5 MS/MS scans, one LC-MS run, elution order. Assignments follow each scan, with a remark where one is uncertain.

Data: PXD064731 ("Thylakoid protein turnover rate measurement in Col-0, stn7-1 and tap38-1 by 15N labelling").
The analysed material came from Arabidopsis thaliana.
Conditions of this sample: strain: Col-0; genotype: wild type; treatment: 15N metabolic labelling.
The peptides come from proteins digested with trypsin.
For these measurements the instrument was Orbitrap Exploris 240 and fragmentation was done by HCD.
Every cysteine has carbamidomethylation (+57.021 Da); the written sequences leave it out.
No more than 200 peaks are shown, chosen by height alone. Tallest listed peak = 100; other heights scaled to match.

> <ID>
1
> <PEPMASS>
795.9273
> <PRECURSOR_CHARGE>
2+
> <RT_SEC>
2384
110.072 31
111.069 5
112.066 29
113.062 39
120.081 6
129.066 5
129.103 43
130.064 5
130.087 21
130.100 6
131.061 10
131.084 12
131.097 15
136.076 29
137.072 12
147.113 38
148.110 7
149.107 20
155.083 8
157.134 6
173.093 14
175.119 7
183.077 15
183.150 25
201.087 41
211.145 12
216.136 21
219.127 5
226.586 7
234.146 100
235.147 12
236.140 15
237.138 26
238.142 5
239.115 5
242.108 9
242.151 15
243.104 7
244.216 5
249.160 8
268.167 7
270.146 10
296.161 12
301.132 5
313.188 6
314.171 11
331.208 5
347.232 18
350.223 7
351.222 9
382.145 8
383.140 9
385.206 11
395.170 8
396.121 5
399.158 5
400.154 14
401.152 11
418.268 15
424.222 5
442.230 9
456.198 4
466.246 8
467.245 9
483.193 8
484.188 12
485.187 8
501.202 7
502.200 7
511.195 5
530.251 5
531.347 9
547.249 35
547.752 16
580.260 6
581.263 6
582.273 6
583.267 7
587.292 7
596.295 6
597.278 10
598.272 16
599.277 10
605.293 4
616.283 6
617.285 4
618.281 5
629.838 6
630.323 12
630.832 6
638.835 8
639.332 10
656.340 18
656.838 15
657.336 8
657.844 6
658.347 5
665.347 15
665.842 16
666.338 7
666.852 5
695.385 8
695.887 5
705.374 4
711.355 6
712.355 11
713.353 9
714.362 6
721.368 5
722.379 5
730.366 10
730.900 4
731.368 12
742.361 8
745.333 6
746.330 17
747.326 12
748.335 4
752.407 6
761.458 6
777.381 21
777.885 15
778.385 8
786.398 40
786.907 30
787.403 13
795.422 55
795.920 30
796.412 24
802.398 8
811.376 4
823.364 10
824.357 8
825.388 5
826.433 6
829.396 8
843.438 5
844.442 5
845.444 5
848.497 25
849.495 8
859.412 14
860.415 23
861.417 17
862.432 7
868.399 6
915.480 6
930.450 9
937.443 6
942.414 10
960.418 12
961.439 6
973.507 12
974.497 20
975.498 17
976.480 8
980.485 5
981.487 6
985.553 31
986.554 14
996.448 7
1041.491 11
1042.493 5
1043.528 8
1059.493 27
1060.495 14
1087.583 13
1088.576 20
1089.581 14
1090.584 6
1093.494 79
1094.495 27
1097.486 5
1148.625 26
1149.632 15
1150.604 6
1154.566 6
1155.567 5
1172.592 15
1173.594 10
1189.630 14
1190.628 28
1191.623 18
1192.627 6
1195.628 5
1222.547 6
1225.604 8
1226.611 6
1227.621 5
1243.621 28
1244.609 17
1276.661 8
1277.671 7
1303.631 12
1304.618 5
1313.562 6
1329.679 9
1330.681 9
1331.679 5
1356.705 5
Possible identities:
#1 EAIQYHSMVLAISK selected as M+1 (secure)
Intensity explained: 38%; Bond coverage: 13 of 13; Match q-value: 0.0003; Protein: Protein FLUORESCENT IN BLUE LIGHT, chloroplastic (FLU, Q940U6); Position in protein: 261-274; Precursor neutral mass: 1589.840 Da (M+1 peak)
Labelled peaks: 147.113 is y1 | 234.146 is y2 | 347.232 is y3 | 418.268 is y4 | 531.347 is y5 | 761.458 is y7 | 848.497 is y8 | 985.553 is y9 | 1148.625 is y10 | 1276.661 is y11 | 638.835 is y11(2+) | 695.385 is y12(2+) | 730.900 is y13(2+) | 201.087 is b2 | 314.171 is b3 | 442.230 is b4 | 605.293 is b5 | 742.361 is b6 | 829.396 is b7 | 960.418 is b8 | 1059.493 is b9 | 530.251 is b9(2+) | 1172.592 is b10 | 1243.621 is b11 | 1356.705 is b12 | 129.103 is y1-H2O | 130.087 is y1-NH3 | 216.136 is y2-H2O | 629.838 is y11-H2O(2+) | 630.323 is y11-NH3(2+) | 183.077 is b2-H2O | 296.161 is b3-H2O | 424.222 is b4-H2O | 587.292 is b5-H2O | 811.376 is b7-H2O | 942.414 is b8-H2O | 1041.491 is b9-H2O | 1154.566 is b10-H2O | 1225.604 is b11-H2O | 173.093 is a2 | 714.362 is a6 | 795.422 is precursor(2+) | 313.188 is int AIQ | 110.072 is imm(H) | 136.076 is imm(Y) | 235.147 is y2 13C | 639.332 is y11(2+) 13C | 695.887 is y12(2+) 13C | 795.920 is precursor(2+) 13C | 849.495 is y8 13C | 986.554 is y9 13C | 1042.493 is b9-H2O 13C | 1060.495 is b9 13C | 1149.632 is y10 13C | 1155.567 is b10-H2O 13C | 1173.594 is b10 13C | 1226.611 is b11-H2O 13C | 1227.621 is b11-H2O 13C2 | 1277.671 is y11 13C

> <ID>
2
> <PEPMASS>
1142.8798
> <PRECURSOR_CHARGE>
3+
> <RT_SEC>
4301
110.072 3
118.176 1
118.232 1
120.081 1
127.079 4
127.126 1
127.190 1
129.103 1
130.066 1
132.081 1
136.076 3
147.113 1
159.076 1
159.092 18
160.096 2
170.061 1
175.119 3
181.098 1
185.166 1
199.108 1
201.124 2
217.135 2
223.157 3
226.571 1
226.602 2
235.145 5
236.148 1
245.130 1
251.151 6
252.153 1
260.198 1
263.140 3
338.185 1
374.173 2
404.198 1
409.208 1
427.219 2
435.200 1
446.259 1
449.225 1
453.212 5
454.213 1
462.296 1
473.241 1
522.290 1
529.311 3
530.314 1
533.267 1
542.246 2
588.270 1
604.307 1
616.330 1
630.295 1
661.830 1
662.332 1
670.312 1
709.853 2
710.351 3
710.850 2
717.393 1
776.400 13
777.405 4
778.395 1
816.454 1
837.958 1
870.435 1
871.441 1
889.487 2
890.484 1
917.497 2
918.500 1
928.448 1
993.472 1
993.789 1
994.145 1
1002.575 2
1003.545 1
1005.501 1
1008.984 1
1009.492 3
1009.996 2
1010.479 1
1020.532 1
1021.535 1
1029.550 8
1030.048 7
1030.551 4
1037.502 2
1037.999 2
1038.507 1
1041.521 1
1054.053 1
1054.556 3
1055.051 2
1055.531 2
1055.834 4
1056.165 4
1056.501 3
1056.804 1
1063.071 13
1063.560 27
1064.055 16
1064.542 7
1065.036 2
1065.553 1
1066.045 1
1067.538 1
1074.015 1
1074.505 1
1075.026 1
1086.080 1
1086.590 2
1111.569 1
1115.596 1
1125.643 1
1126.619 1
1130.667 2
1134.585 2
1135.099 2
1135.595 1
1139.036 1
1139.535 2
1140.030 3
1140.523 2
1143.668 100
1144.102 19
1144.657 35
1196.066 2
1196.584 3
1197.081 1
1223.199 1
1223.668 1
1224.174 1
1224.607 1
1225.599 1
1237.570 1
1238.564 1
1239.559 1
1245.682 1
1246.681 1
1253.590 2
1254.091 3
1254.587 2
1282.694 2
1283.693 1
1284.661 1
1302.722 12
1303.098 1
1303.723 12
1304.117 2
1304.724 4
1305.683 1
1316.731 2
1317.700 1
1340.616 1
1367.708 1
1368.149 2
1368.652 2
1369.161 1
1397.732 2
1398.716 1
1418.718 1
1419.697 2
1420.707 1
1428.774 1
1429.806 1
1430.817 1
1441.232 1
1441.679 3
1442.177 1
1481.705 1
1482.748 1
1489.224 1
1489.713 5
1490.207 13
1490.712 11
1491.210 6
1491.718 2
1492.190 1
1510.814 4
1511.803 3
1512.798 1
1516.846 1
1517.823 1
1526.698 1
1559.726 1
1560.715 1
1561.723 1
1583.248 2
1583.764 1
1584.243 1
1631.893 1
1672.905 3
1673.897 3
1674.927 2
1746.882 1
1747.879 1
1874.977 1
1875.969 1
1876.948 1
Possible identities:
#1 YVWPFEVDIMEPSREEPPPQ[Deamidated]EPEDVGPTR (uncertain)
Precursor neutral mass: 3425.618 Da
Labelled peaks: 175.119 is y1 | 529.311 is y5 | 870.435 is y8 | 1225.599 is y11 | 661.830 is y12(2+) | 1419.697 is y13 | 710.351 is y13(2+) | 1009.492 is y18(2+) | 1074.015 is y19(2+) | 1139.535 is y20(2+) | 1196.066 is y21(2+) | 1253.590 is y22(2+) | 1489.713 is y26(2+) | 993.472 is y26(3+) | 263.140 is b2 | 449.225 is b3 | 427.219 is y8-NH3(2+) | 245.130 is b2-H2O | 1490.207 is b25-H2O(2+) | 235.145 is a2 | 374.173 is int PFE | 588.270 is int PFEVD | 120.081 is imm(F) | 136.076 is imm(Y) | 159.092 is imm(W) | 160.096 is imm(W) 13C | 236.148 is a2 13C | 530.314 is y5 13C | 662.332 is y12(2+) 13C | 710.850 is y13(2+) 13C | 1009.996 is y18(2+) 13C | 1140.030 is y20(2+) 13C | 1140.523 is y20(2+) 13C2 | 1254.091 is y22(2+) 13C | 1254.587 is y22(2+) 13C2 | 1420.707 is y13 13C | 1490.712 is b25-H2O(2+) 13C | 1491.210 is b25-H2O(2+) 13C2 | 1491.718 is b25-H2O(2+) 13C3

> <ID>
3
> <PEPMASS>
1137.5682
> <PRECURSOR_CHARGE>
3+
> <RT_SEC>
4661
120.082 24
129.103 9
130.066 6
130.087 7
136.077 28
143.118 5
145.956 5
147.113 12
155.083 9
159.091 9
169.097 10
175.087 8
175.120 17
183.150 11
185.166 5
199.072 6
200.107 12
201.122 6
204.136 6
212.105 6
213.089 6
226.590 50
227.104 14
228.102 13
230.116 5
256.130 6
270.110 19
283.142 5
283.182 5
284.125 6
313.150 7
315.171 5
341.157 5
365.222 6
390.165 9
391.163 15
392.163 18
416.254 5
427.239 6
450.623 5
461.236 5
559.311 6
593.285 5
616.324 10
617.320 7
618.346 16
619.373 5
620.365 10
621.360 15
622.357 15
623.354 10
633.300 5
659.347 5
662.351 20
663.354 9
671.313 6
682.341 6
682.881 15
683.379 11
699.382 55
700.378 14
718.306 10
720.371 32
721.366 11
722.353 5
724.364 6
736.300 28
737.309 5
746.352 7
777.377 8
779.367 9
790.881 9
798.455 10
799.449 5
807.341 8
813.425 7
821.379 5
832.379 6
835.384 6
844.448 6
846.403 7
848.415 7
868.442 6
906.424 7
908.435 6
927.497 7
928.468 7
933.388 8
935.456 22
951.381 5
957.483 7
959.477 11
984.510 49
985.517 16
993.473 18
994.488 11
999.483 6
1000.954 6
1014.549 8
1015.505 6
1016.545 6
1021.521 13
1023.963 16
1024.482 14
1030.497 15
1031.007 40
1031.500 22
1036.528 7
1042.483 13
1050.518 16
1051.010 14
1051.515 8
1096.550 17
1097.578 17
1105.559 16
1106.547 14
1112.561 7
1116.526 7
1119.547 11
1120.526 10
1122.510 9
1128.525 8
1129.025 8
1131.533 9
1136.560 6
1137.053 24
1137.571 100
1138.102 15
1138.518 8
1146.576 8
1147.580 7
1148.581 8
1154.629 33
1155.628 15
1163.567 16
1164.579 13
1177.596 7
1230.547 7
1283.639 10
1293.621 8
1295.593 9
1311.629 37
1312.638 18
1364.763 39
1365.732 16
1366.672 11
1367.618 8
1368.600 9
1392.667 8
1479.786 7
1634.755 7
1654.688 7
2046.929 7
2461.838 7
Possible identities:
#1 PGEPRPAYLDGSAPGDFGFDPLGLGEVPANLER (probable)
Precursor error: +7.3 ppm; Intensity explained: 37%; Bond coverage: 15 of 32; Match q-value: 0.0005; Protein: Chlorophyll a-b binding protein 6, chloroplastic (LHCA1, Q01667); Position in protein: 50-82; Precursor neutral mass: 3409.683 Da
Labelled peaks: 175.120 is y1 | 699.382 is y6 | 798.455 is y7 | 927.497 is y8 | 984.510 is y9 | 1097.578 is y10 | 1154.629 is y11 | 1364.763 is y13 | 682.881 is y13(2+) | 1479.786 is y14 | 1050.518 is y20(2+) | 155.083 is b2 | 284.125 is b3 | 868.442 is b8 | 1096.550 is b10 | 1311.629 is b13 | 790.881 is b16(2+) | 2046.929 is b20 | 1023.963 is b20(2+) | 993.473 is y19-NH3(2+) | 616.324 is b6-H2O | 1293.621 is b13-H2O | 724.364 is b15-H2O(2+) | 1120.526 is b22-NH3(2+) | 256.130 is a3 | 1283.639 is a13 | 1137.571 is precursor(3+) | 270.110 is int PGD | 283.142 is int PAN | 313.150 is int GSAP | 120.082 is imm(F) | 136.077 is imm(Y) | 683.379 is y13(2+) 13C | 985.517 is y9 13C | 1155.628 is y11 13C | 1312.638 is b13 13C

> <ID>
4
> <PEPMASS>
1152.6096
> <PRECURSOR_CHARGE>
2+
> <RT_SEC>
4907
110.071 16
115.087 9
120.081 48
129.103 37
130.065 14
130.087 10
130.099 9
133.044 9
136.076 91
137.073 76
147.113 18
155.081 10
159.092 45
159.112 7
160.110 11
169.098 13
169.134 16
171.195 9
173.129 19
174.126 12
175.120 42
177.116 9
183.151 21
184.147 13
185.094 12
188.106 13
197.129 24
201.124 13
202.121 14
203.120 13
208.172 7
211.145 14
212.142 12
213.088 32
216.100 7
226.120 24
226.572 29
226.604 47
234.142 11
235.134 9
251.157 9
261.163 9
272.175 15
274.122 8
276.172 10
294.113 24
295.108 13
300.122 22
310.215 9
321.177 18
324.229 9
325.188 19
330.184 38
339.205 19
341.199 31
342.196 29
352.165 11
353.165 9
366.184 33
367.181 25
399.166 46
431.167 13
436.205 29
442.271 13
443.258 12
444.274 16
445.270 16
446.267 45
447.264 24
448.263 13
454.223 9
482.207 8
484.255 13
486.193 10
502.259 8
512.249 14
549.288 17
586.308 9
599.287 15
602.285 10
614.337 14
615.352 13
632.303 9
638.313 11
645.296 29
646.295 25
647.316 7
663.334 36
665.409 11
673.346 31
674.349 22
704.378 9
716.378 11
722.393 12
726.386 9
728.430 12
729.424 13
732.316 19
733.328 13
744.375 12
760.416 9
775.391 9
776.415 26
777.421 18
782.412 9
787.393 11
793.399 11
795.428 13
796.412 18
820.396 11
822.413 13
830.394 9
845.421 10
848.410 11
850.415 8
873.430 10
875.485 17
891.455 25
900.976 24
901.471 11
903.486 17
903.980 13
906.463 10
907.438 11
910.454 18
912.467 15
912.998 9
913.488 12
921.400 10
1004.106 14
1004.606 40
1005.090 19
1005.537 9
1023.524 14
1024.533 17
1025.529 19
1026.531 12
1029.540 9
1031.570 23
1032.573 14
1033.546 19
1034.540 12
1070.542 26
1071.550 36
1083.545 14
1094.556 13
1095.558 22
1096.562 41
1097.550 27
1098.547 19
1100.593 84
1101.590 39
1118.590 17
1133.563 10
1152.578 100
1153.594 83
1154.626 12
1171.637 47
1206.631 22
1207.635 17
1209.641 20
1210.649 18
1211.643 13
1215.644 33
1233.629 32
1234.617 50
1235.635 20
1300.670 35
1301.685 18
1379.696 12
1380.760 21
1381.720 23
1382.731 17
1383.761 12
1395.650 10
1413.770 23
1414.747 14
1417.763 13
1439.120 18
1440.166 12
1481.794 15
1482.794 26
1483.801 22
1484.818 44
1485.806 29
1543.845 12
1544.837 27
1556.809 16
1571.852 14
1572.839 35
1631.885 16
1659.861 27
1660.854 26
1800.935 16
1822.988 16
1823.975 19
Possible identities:
#1 FSLLCQAALEAPQVLNLN[Deamidated]SSK (secure)
Precursor error: +9.3 ppm; Intensity explained: 19%; Bond coverage: 13 of 20; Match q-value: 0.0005; Precursor neutral mass: 2303.205 Da
Labelled peaks: 147.113 is y1 | 234.142 is y2 | 321.177 is y3 | 436.205 is y4 | 549.288 is y5 | 663.334 is y6 | 776.415 is y7 | 875.485 is y8 | 1100.593 is y10 | 1171.637 is y11 | 1300.670 is y12 | 1413.770 is y13 | 1484.818 is y14 | 820.396 is b7 | 891.455 is b8 | 1133.563 is b10 | 129.103 is y1-H2O | 130.087 is y1-NH3 | 1154.626 is y11-NH3 | 1070.542 is y20-NH3(2+) | 330.184 is b3-H2O | 443.258 is b4-H2O | 873.430 is b8-H2O | 325.188 is int PQV | 120.081 is imm(F) | 133.044 is imm(C(cam)) | 777.421 is y7 13C | 1101.590 is y10 13C | 1301.685 is y12 13C

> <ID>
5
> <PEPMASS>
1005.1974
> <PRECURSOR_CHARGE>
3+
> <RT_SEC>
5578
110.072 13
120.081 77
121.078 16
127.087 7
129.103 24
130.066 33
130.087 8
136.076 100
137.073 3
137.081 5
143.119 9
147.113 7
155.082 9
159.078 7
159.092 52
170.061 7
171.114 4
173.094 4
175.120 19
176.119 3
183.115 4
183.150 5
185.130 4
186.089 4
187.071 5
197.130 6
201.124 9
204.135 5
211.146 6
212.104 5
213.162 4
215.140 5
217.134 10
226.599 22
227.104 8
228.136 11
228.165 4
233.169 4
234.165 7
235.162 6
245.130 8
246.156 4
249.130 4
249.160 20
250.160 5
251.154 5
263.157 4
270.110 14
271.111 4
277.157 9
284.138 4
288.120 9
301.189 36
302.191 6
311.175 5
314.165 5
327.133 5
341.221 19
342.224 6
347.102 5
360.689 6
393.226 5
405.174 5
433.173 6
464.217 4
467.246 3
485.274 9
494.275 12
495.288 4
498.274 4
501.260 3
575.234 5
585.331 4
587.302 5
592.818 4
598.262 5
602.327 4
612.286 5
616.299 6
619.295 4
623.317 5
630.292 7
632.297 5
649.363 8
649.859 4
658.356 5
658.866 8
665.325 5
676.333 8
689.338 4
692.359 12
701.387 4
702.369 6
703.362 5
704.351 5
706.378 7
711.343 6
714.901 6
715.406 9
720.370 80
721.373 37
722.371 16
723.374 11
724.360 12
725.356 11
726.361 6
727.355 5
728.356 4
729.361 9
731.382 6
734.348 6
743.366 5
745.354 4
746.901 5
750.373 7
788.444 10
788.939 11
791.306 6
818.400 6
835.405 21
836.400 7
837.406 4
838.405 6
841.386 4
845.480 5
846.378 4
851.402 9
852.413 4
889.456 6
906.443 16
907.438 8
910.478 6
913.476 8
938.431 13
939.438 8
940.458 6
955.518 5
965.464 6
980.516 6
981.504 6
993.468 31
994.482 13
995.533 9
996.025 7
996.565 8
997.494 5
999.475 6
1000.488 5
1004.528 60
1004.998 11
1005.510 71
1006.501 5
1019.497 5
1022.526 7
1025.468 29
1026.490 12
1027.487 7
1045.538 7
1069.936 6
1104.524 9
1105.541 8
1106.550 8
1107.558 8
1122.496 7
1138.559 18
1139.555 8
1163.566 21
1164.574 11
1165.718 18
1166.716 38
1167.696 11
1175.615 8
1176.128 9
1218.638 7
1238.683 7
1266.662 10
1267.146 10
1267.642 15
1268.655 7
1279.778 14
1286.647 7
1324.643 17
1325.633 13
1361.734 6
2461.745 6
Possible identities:
#1 KVFSAHFGQLSIIFLWLSGMYFHGAR selected as M+1 (uncertain)
#2 KVFSAHFGQ[Deamidated]LSIIFLWLSGMYFHGAR (uncertain)
Deamidation and a 13C precursor both add about 1 Da.
Precursor neutral mass: 3012.570 Da (M+1 peak)
Labelled peaks (top candidate): 175.120 is y1 | 246.156 is y2 | 587.302 is y5 | 750.373 is y6 | 938.431 is y8 | 1025.468 is y9 | 1138.559 is y10 | 1324.643 is y11 | 658.356 is b12(2+) | 714.901 is b13(2+) | 788.444 is b14(2+) | 1267.146 is y22-H2O(2+) | 211.146 is b2-NH3 | 592.818 is b11-H2O(2+) | 649.363 is b12-H2O(2+) | 706.378 is b13-NH3(2+) | 110.072 is imm(H) | 120.081 is imm(F) | 136.076 is imm(Y) | 159.092 is imm(W) | 137.081 is imm(Y) 13C | 649.859 is b12-H2O(2+) 13C | 715.406 is b13(2+) 13C | 788.939 is b14(2+) 13C | 939.438 is y8 13C | 1139.555 is y10 13C | 1267.642 is y22-H2O(2+) 13C